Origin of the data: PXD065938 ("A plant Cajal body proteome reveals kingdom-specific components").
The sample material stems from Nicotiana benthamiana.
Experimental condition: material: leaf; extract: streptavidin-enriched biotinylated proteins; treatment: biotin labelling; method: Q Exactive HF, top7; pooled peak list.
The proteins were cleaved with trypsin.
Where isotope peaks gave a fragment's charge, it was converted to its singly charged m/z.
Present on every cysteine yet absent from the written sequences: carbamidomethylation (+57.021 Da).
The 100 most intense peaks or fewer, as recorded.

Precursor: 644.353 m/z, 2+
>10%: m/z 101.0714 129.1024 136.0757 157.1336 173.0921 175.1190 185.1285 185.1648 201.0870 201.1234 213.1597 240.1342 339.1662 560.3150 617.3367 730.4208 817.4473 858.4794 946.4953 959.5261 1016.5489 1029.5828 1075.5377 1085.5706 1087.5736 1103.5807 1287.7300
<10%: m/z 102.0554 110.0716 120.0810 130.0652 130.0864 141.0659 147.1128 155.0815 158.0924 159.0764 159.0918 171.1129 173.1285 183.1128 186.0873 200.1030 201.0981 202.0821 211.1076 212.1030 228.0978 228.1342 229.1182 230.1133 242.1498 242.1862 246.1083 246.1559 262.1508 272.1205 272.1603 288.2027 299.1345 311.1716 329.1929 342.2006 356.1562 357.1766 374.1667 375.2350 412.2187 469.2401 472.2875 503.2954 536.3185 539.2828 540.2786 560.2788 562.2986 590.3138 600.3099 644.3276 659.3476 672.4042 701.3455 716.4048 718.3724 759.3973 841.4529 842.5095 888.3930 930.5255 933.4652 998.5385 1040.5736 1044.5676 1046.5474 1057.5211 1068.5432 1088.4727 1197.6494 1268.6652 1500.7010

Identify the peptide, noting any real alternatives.
ALSGTQLGGQSIR (0.99)

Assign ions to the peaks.
617.34 y(6), 730.42 y(7), 157.13 a(2), 1103.58 y(11), 858.48 y(8), 175.12 y(1), 185.13 b(2), 1016.55 y(10), 201.12 int. LS, 560.32 y(5), 101.07 imm(Q), 1085.57 y(11)-H2O, 959.53 y(9), 158.09 y(1)-NH3, 600.31 y(6)-NH3, 272.16 b(3), 375.24 y(3), 228.10 int. SGT-H2O, 212.10 int. TQ-H2O, 503.30 y(4), 540.28 b(6)-H2O, 183.11 int. LS-H2O, 311.17 b(4)-H2O, 186.09 int. GQ, 242.15 int. QL, 374.17 int. SGTQ, 288.20 y(2), 841.45 y(8)-NH3, 412.22 b(5)-H2O, 246.11 int. SGT, 173.13 int. LS-CO, 230.11 int. TQ, 159.08 int. GT, 228.13 int. LGG, 141.07 int. GT-H2O, 998.54 y(10)-H2O, 171.11 int. LG